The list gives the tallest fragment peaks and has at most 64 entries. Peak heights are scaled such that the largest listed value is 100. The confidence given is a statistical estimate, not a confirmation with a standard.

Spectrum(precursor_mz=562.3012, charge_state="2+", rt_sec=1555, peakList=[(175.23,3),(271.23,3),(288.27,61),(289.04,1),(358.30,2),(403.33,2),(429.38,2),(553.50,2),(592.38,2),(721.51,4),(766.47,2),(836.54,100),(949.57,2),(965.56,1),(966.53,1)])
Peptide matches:
1) [+229.1629]-QAYEDLR 75%
2) [+229.1629]-QAYEDIR 25%
Peak identities for the leading candidate: y1 at 175.23 | y2-NH3 at 271.23 | y2 at 288.27 | b1 at 358.30 | y3 at 403.33 | b2 at 429.38 | prec-H2O^2 at 553.50 | b3 at 592.38 | b4 at 721.51 | y6 at 766.47 | b5 at 836.54 | b6 at 949.57

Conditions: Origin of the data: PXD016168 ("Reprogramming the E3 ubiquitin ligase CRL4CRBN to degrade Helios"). The sample comes from Homo sapiens. Sample details: run type: fraction series; strain: Jurkat; material: cells; health: T-cell acute lymphoblastic leukemia cell line; time: 4 hours; tmt channels: vehicle (DMSO) x3, ALV1 1 µM, ALV2 1 µM; fraction: 16. The protein sample was treated with trypsin for digestion. Note that the data were acquired on Orbitrap Fusion Lumos with CID fragmentation. Low-resolution MS/MS; allow 0.5 m/z on fragment masses.